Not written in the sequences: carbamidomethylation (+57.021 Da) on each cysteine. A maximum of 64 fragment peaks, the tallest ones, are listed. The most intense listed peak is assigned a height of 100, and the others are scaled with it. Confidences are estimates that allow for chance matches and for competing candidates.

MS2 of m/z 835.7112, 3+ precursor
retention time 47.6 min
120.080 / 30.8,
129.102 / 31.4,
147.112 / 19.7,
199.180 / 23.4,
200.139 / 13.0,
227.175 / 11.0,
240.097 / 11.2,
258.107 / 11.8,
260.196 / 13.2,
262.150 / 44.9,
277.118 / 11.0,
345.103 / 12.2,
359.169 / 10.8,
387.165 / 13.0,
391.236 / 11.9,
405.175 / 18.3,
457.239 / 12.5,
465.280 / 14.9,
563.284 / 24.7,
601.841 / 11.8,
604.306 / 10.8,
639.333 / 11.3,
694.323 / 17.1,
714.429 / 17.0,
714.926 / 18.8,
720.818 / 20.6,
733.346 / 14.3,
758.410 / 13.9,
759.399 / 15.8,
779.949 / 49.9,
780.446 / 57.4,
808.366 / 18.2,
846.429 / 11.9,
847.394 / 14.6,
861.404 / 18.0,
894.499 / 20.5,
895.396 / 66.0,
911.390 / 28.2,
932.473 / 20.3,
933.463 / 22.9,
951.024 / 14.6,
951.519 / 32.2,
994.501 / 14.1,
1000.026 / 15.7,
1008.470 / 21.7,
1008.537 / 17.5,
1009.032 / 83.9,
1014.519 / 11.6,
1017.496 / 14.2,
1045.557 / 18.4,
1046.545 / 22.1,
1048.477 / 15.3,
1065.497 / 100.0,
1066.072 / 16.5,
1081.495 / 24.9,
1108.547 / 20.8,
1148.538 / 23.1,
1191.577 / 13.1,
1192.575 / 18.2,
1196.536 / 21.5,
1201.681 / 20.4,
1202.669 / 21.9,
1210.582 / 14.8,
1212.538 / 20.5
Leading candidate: AKEQFEQFGPM(ox)MGLSNMGDMIK
Reliability: weak, 45%
Lower-ranked matches: AKEQFEQFGPMM(ox)GLSNMGDMIK - weak, 40%; AKEQFEQFGPMMGLSNM(ox)GDMIK - very weak, 10%
The fragments leave the site open.
Neutral mass: 2504.112 Da
What each peak is for the first candidate: 120.080 is imm(F); 129.102 is y1-H2O; 147.112 is y1; 200.139 is b2; 260.196 is y2; 387.165 is internal-EQF-H2O; 391.236 is y3; 405.175 is internal-EQF; 457.239 is b4; 563.284 is y5; 604.306 is b5; 694.323 is y6; 720.818 is b12 2+; 733.346 is b6; 808.366 is y7; 861.404 is b7; 895.396 is y8; 1008.470 is b8; 1048.477 is b9-NH3; 1065.497 is b9; 1196.536 is y11

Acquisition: Derived from Prevotella intermedia ATCC 25611 = DSM 20706. Proteolysis was carried out with trypsin. What were the spectra measured on? Orbitrap Fusion Lumos.